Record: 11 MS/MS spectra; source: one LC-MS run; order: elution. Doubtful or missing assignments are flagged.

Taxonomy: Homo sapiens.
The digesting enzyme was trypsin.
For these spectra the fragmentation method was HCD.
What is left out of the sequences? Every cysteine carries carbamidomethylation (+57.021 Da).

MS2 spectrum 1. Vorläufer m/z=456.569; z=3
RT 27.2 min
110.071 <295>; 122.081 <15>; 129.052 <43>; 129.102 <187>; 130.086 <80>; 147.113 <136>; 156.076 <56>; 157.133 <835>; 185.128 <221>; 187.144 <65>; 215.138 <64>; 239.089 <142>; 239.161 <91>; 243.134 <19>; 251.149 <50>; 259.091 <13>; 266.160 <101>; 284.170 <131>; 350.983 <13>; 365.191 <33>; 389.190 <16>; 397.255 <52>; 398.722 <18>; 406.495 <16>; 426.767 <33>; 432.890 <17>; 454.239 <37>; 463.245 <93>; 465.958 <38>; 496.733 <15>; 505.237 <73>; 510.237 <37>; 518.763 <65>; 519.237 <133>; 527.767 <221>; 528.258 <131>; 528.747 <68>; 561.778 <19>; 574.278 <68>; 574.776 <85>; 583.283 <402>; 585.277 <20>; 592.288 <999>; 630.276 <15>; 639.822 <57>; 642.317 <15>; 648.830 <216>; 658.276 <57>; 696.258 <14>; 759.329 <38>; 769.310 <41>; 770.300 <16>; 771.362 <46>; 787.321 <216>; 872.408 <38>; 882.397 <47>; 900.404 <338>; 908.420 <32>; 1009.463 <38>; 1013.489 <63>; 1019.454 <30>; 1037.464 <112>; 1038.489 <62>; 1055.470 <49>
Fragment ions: 147.11 is y1 | 284.17 is y2 | 397.26 is y3 | 398.72 is y6(2+) | 463.25 is y7(2+) | 527.77 is y8(2+) | 592.29 is y9(2+) | 648.83 is y10(2+) | 432.89 is y10(3+) | 185.13 is b2 | 129.10 is y1-H2O | 130.09 is y1-NH3 | 266.16 is y2-H2O | 454.24 is y7-H2O(2+) | 518.76 is y8-H2O(2+) | 583.28 is y9-H2O(2+) | 639.82 is y10-H2O(2+) | 157.13 is a2 | 215.14 is int LQ[+0.9840]-CO | 243.13 is int LQ[+0.9840] | 251.15 is int LH | 259.09 is int Q[+0.9840]E | 110.07 is Imm-H
Interpretation: ALQ[+0.9840]EERNELHK
Certainty: firm, 98%
Close rivals: none close
Theoretical neutral mass: 1366.6841 Da | Bonds covered: 8 of 10 | Organism: Homo sapiens | Neutral mass: 1366.685 Da

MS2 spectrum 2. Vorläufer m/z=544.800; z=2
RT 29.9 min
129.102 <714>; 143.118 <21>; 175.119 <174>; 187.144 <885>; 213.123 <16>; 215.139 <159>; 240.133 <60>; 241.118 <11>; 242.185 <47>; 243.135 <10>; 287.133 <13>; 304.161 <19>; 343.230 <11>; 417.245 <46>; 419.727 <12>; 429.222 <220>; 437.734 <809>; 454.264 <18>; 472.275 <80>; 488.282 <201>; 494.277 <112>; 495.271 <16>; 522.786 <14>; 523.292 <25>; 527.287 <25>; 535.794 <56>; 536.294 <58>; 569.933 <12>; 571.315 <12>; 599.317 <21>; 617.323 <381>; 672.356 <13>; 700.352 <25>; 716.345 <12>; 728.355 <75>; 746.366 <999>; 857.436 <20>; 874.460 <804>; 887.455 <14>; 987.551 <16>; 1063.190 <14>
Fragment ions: 175.12 is y1 | 304.16 is y2 | 417.25 is y3 | 488.28 is y4 | 617.32 is y5 | 746.37 is y6 | 874.46 is y7 | 437.73 is y7(2+) | 987.55 is y8 | 494.28 is y8(2+) | 215.14 is b2 | 343.23 is b3 | 472.28 is b4 | 672.36 is b6 | 287.13 is y2-NH3 | 599.32 is y5-H2O | 728.36 is y6-H2O | 857.44 is y7-NH3 | 429.22 is y7-NH3(2+) | 454.26 is b4-H2O | 187.14 is a2 | 535.79 is precursor-H2O(2+) | 242.19 is int LK | 243.14 is int LQ[+0.9840] | 536.29 is precursor-H2O(2+) iso1
Interpretation: TLKEEALQ[+0.9840]R
Certainty: firm, 99%
Close rivals: none close
Theoretical neutral mass: 1087.5873 Da | Bonds covered: 8 of 8 | Organism: Homo sapiens | Neutral mass: 1087.585 Da

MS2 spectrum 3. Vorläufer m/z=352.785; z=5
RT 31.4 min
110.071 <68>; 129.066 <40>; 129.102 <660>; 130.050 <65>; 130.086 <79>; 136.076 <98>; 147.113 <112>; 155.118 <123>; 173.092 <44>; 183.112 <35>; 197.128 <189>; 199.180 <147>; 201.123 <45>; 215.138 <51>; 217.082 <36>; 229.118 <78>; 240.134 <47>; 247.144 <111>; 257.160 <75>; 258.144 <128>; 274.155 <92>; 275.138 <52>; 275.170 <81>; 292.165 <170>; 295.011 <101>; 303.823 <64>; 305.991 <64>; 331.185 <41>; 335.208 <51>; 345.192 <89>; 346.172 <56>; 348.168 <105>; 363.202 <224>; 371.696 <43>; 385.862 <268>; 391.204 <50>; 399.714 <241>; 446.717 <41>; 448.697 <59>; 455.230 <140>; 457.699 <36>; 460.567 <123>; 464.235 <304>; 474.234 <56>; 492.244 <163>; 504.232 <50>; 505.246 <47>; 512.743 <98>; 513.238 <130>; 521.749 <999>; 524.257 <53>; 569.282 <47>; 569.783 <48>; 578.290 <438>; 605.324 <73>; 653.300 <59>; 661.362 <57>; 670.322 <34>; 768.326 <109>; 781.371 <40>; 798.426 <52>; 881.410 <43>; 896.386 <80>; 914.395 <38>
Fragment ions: 147.11 is y1 | 275.17 is y2 | 661.36 is y5 | 331.19 is y5(2+) | 798.43 is y6 | 399.71 is y6(2+) | 464.24 is y7(2+) | 521.75 is y8(2+) | 348.17 is y8(3+) | 578.29 is y9(2+) | 385.86 is y9(3+) | 292.17 is b2 | 363.20 is b3 | 492.24 is b4 | 605.32 is b5 | 129.10 is y1-H2O | 130.09 is y1-NH3 | 257.16 is y2-H2O | 258.14 is y2-NH3 | 391.20 is y6-NH3(2+) | 455.23 is y7-H2O(2+) | 512.74 is y8-H2O(2+) | 513.24 is y8-NH3(2+) | 569.28 is y9-H2O(2+) | 569.78 is y9-NH3(2+) | 274.16 is b2-H2O | 275.14 is b2-NH3 | 345.19 is b3-H2O | 346.17 is b3-NH3 | 474.23 is b4-H2O | 335.21 is a3 | 201.12 is int LD-CO | 229.12 is int LD | 524.26 is int EHRT | 110.07 is Imm-H | 136.08 is Imm-Y
Interpretation: KYAELLDEHRTEQK
Certainty: firm, 99%
Close rivals: none close
Theoretical neutral mass: 1758.8901 Da | Bonds covered: 10 of 13 | Organism: Homo sapiens | Neutral mass: 1758.889 Da

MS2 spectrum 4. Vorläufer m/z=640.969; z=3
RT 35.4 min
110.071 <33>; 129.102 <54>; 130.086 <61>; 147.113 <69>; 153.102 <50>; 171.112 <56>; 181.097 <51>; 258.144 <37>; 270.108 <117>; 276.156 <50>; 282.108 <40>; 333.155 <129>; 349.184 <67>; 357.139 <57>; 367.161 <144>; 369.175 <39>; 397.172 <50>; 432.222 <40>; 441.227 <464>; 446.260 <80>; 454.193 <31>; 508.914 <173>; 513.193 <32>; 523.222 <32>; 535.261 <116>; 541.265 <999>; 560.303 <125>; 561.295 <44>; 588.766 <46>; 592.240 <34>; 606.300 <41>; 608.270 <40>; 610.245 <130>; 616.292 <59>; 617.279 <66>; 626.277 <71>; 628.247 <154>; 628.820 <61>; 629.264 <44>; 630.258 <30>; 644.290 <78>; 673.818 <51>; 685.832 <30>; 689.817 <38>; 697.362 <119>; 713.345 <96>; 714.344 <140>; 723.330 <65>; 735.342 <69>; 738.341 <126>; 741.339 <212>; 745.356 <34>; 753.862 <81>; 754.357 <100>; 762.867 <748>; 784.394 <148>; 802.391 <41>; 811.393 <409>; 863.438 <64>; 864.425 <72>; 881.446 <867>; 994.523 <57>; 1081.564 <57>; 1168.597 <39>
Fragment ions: 147.11 is y1 | 276.16 is y2 | 446.26 is y4 | 560.30 is y5 | 697.36 is y6 | 349.18 is y6(2+) | 784.39 is y7 | 881.45 is y8 | 441.23 is y8(2+) | 994.52 is y9 | 1081.56 is y10 | 1168.60 is y11 | 685.83 is y13(2+) | 714.34 is y14(2+) | 762.87 is y15(2+) | 811.39 is y16(2+) | 541.27 is y16(3+) | 397.17 is b4 | 129.10 is y1-H2O | 130.09 is y1-NH3 | 258.14 is y2-H2O | 863.44 is y8-H2O | 864.43 is y8-NH3 | 432.22 is y8-H2O(2+) | 753.86 is y15-H2O(2+) | 754.36 is y15-NH3(2+) | 802.39 is y16-H2O(2+) | 282.11 is b3-H2O | 369.18 is a4 | 171.11 is int GL | 270.11 is int PGD | 357.14 is int PGDS | 367.16 is int PPGD | 454.19 is int PPGDS | 606.30 is int PSHNGL | 110.07 is Imm-H
Interpretation: [-17.0265]-QSTPPGDSSSLPSHNGLEK
Certainty: firm, 99%
Close rivals: none close
Theoretical neutral mass: 1919.8861 Da | Bonds covered: 14 of 18 | Organism: Homo sapiens | Neutral mass: 1919.885 Da

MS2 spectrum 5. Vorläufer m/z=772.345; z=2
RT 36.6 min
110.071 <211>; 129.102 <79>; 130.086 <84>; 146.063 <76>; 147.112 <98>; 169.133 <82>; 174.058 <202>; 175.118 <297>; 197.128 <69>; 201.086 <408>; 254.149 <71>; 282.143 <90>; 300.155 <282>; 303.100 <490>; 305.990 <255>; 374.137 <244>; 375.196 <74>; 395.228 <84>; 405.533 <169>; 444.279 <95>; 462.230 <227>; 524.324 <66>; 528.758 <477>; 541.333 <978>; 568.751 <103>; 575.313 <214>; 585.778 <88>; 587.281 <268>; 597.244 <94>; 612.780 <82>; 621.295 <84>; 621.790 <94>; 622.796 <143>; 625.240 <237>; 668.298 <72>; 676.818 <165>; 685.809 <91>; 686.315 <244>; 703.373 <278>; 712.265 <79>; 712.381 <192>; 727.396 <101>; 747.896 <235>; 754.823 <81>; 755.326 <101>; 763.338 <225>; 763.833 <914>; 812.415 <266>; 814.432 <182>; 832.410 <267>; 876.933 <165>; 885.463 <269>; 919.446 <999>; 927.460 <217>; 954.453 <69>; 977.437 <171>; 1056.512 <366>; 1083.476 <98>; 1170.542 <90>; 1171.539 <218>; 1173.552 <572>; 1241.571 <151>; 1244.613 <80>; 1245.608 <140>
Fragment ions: 175.12 is y1 | 375.20 is y3 | 462.23 is y4 | 575.31 is y5 | 703.37 is y6 | 832.41 is y7 | 919.45 is y8 | 1056.51 is y9 | 528.76 is y9(2+) | 1170.54 is y10 | 585.78 is y10(2+) | 1241.57 is y11 | 621.30 is y11(2+) | 685.81 is y12(2+) | 174.06 is b1 | 303.10 is b2 | 374.14 is b3 | 625.24 is b5 | 712.27 is b6 | 612.78 is y11-NH3(2+) | 676.82 is y12-H2O(2+) | 146.06 is a1 | 597.24 is a5 | 763.34 is precursor-H2O(2+) | 763.83 is precursor-NH3(2+) | 201.09 is int EA | 110.07 is Imm-H
Interpretation: [+42.0106]-MEANHSEQLSAER
Certainty: firm, 99%
Close rivals: none close
Theoretical neutral mass: 1542.6733 Da | Bonds covered: 11 of 12 | Organism: Homo sapiens | Neutral mass: 1542.675 Da

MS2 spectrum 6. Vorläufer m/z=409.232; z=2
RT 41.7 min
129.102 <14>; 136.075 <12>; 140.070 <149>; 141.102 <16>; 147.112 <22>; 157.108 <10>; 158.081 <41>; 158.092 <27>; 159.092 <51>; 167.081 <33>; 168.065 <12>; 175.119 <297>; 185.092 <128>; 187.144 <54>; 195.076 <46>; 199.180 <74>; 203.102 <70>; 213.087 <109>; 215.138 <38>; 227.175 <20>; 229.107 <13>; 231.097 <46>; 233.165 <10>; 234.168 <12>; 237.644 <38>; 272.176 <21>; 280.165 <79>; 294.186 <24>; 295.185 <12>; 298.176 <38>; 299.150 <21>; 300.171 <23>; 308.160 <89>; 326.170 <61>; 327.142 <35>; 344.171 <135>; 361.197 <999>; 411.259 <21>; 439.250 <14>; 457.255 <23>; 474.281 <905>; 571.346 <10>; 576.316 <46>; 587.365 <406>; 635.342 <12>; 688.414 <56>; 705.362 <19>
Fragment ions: 175.12 is y1 | 361.20 is y2 | 474.28 is y3 | 587.37 is y4 | 294.19 is y4(2+) | 688.41 is y5 | 231.10 is b2 | 157.11 is y1-H2O | 158.09 is y1-NH3 | 344.17 is y2-NH3 | 457.26 is y3-NH3 | 213.09 is b2-H2O | 326.17 is b3-H2O | 439.25 is b4-H2O | 203.10 is a2 | 187.14 is int TI-CO | 199.18 is int II-CO | 215.14 is int TI | 227.18 is int II | 272.18 is int IW-CO | 300.17 is int IW | 159.09 is Imm-W
Interpretation: ETIIWR
Certainty: firm, 99%
Close rivals: none close
Theoretical neutral mass: 816.4494 Da | Bonds covered: 5 of 5 | Organism: Homo sapiens | Neutral mass: 816.449 Da

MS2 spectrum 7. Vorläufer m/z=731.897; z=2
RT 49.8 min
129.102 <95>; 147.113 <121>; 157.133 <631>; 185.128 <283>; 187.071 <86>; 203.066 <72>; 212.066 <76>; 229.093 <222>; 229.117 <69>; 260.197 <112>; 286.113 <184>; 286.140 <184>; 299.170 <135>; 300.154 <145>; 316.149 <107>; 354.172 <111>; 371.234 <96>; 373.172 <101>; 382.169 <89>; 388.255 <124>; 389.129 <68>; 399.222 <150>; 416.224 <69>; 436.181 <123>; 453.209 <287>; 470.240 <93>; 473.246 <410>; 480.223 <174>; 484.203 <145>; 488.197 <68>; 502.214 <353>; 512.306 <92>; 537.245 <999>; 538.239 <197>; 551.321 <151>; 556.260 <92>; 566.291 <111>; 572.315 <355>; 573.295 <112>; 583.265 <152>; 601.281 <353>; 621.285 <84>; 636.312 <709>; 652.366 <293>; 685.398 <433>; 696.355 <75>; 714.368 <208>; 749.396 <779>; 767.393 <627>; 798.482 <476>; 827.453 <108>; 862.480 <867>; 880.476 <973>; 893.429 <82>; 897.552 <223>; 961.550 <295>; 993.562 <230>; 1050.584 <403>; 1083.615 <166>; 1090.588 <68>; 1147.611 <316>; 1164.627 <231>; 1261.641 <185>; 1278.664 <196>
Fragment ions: 147.11 is y1 | 260.20 is y2 | 388.26 is y3 | 551.32 is y4 | 652.37 is y5 | 767.39 is y6 | 880.48 is y7 | 993.56 is y8 | 1050.58 is y9 | 1164.63 is y10 | 1278.66 is y11 | 185.13 is b2 | 299.17 is b3 | 470.24 is b5 | 129.10 is y1-H2O | 1261.64 is y11-NH3 | 453.21 is b5-NH3 | 566.29 is b6-NH3 | 157.13 is a2 | 229.09 is int NN | 229.12 is int LD | 286.11 is int NNG | 399.22 is int GLLD
Interpretation: AINNGLLDTYQLK
Certainty: firm, 99%
Close rivals: none close
Theoretical neutral mass: 1461.7827 Da | Bonds covered: 11 of 12 | Organism: Homo sapiens | Neutral mass: 1461.779 Da

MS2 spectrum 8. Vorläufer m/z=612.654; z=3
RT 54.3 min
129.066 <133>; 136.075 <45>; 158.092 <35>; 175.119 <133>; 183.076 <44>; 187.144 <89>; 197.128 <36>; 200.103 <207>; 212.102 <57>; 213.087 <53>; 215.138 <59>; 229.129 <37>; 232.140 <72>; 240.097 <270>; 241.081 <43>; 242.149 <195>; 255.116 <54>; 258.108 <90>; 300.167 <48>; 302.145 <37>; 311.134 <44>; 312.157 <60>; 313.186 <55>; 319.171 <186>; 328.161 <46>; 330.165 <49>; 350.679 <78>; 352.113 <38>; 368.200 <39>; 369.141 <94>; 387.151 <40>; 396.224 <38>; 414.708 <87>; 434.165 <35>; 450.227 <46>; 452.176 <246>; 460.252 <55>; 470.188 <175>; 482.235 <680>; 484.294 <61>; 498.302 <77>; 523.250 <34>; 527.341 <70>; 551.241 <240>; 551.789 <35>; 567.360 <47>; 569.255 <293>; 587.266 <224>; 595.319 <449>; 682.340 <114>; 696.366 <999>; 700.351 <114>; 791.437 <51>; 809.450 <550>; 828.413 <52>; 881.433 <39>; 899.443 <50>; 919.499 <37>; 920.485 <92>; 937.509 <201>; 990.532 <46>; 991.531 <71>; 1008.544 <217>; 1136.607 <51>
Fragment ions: 175.12 is y1 | 232.14 is y2 | 319.17 is y3 | 482.24 is y4 | 595.32 is y5 | 696.37 is y6 | 809.45 is y7 | 937.51 is y8 | 1008.54 is y9 | 1136.61 is y10 | 258.11 is b2 | 387.15 is b3 | 587.27 is b5 | 700.35 is b6 | 828.41 is b7 | 899.44 is b8 | 158.09 is y1-NH3 | 302.15 is y3-NH3 | 791.44 is y7-H2O | 396.22 is y7-H2O(2+) | 919.50 is y8-H2O | 920.49 is y8-NH3 | 460.25 is y8-H2O(2+) | 990.53 is y9-H2O | 240.10 is b2-H2O | 241.08 is b2-NH3 | 369.14 is b3-H2O | 470.19 is b4-H2O | 569.26 is b5-H2O | 682.34 is b6-H2O | 881.43 is b8-H2O | 187.14 is int LT-CO | 197.13 is int LT-H2O | 200.10 is int QA | 215.14 is int LT | 242.15 is int LQ | 312.16 is int ETV-H2O | 313.19 is int LQA | 328.16 is int QAQ | 330.17 is int ETV | 136.08 is Imm-Y
Interpretation: EQETVLQAQLTLYSGR
Certainty: firm, 99%
Close rivals: none close
Theoretical neutral mass: 1834.9425 Da | Bonds covered: 13 of 15 | Organism: Homo sapiens | Neutral mass: 1834.940 Da

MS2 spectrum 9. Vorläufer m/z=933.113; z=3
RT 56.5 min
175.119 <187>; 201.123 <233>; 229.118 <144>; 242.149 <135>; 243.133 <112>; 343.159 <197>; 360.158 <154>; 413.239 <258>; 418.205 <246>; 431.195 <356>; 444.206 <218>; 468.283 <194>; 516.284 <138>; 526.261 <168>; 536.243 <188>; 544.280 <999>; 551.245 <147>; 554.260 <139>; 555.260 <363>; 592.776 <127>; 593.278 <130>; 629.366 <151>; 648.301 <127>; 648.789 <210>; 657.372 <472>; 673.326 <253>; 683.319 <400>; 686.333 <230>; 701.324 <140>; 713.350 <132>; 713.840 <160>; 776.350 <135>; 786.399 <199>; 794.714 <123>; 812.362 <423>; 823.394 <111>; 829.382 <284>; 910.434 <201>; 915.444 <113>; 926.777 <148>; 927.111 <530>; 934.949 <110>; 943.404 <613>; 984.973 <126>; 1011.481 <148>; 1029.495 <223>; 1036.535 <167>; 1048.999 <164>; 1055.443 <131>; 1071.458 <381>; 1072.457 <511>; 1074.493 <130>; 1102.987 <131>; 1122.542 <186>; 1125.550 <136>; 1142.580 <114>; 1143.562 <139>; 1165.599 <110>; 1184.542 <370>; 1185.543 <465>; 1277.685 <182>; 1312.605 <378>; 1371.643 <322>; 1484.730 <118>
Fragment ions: 175.12 is y1 | 418.21 is y3 | 555.26 is y4 | 683.32 is y5 | 812.36 is y6 | 943.40 is y7 | 1071.46 is y8 | 536.24 is y8(2+) | 1184.54 is y9 | 592.78 is y9(2+) | 713.84 is y11(2+) | 984.97 is y16(2+) | 1049.00 is y17(2+) | 1122.54 is y18(2+) | 823.39 is y20(3+) | 229.12 is b2 | 554.26 is b5 | 701.32 is b6 | 829.38 is b7 | 1029.50 is b9 | 1142.58 is b10 | 1371.64 is b12 | 686.33 is b12(2+) | 1484.73 is b13 | 648.30 is y10-H2O(2+) | 648.79 is y10-NH3(2+) | 910.43 is b8-H2O | 1011.48 is b9-H2O | 1125.55 is b10-NH3 | 201.12 is a2 | 526.26 is a5 | 673.33 is a6 | 927.11 is precursor-H2O(3+) | 242.15 is int LQ | 243.13 is int IQ[+0.9840] | 343.16 is int LND | 444.21 is int TLND | 593.28 is y9(2+) iso1 | 1185.54 is y9 iso1
Interpretation: EVTSHFQVTLNDIQ[+0.9840]LQMEQHNER
Certainty: tentative, 55%
Close rivals: EVTSHFQVTLNDIQLQ[+0.9840]MEQHNER (speculative, 25%); EVTSHFQVTLN[+0.9840]DIQLQMEQHNER (speculative, 10%); EVTSHFQVTLNDIQLQMEQHNER picked at isotope +1 (speculative, 10%)
Organism: Homo sapiens | Neutral mass: 2796.317 Da

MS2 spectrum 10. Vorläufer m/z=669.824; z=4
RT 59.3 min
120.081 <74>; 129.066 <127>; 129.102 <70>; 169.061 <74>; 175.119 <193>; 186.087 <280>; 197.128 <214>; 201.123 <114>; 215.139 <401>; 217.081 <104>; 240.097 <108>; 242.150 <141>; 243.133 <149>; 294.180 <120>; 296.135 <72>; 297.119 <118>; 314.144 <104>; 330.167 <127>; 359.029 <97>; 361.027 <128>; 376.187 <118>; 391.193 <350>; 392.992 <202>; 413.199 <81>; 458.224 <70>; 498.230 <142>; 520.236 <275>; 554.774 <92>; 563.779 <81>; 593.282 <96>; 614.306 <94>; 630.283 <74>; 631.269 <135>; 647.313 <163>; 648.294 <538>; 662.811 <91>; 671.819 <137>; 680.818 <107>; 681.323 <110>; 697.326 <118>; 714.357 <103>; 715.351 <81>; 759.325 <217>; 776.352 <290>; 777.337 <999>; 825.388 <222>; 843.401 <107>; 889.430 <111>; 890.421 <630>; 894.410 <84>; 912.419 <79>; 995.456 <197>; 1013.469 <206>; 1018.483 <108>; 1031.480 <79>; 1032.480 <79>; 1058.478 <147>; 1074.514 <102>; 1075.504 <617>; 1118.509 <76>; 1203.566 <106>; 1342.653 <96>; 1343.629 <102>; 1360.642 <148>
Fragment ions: 175.12 is y1 | 391.19 is y3 | 520.24 is y4 | 648.29 is y5 | 777.34 is y6 | 890.42 is y7 | 1018.48 is y8 | 1075.50 is y9 | 1203.57 is y10 | 243.13 is b2 | 843.40 is b7 | 1031.48 is b9 | 1360.64 is b12 | 680.82 is b12(2+) | 630.28 is y5-H2O | 631.27 is y5-NH3 | 759.33 is y6-H2O | 1058.48 is y9-NH3 | 593.28 is y10-H2O(2+) | 413.20 is b4-H2O | 697.33 is b6-H2O | 825.39 is b7-H2O | 912.42 is b8-H2O | 1013.47 is b9-H2O | 563.78 is b10-H2O(2+) | 614.31 is b11-H2O(2+) | 671.82 is b12-H2O(2+) | 215.14 is a2 | 186.09 is int QG | 217.08 is int TD | 242.15 is int IQ | 314.14 is int QGQ | 330.17 is int LTD | 458.22 is int TDIQ | 120.08 is Imm-F | 681.32 is b12(2+) iso1 | 1032.48 is b9 iso1
Interpretation: EITSHFQSTLTDIQGQIEQQ[+0.9840]SER
Certainty: firm, 98%
Close rivals: none close
Theoretical neutral mass: 2675.2675 Da | Bonds covered: 13 of 22 | Organism: Homo sapiens | Neutral mass: 2675.267 Da

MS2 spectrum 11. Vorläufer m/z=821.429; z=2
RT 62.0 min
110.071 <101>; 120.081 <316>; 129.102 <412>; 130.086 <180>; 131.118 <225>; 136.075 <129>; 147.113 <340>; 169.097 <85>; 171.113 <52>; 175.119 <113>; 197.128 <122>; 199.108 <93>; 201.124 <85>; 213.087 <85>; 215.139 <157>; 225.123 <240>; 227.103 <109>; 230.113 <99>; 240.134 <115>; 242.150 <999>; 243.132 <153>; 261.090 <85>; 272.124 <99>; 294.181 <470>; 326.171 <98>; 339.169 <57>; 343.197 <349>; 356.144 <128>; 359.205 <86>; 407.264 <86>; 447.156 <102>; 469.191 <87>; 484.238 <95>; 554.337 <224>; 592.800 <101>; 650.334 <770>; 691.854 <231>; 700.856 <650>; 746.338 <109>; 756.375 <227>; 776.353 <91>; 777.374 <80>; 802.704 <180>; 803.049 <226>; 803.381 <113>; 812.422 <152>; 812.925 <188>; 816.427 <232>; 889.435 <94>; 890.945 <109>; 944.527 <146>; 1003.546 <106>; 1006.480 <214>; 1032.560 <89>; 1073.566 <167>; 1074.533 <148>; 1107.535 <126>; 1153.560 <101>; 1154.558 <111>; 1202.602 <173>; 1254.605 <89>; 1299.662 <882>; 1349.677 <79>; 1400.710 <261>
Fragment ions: 147.11 is y1 | 294.18 is y2 | 407.26 is y3 | 554.34 is y4 | 816.43 is y6 | 944.53 is y7 | 1073.57 is y8 | 1202.60 is y9 | 1299.66 is y10 | 650.33 is y10(2+) | 1400.71 is y11 | 700.86 is y11(2+) | 242.15 is b2 | 343.20 is b3 | 129.10 is y1-H2O | 130.09 is y1-NH3 | 592.80 is y9-H2O(2+) | 691.85 is y11-H2O(2+) | 756.38 is y12-NH3(2+) | 225.12 is b2-NH3 | 326.17 is b3-NH3 | 812.42 is precursor-H2O(2+) | 171.11 is int TP-CO | 199.11 is int TP | 227.10 is int PE | 230.11 is int QT | 356.14 is int PEE | 484.24 is int PEEK | 746.34 is int PEEKFD | 120.08 is Imm-F | 812.93 is precursor-H2O(2+) iso1
Interpretation: LQTPEEKFDFLFK
Certainty: firm, 99%
Close rivals: none close
Theoretical neutral mass: 1640.8450 Da | Bonds covered: 10 of 12 | Organism: Homo sapiens | Neutral mass: 1640.843 Da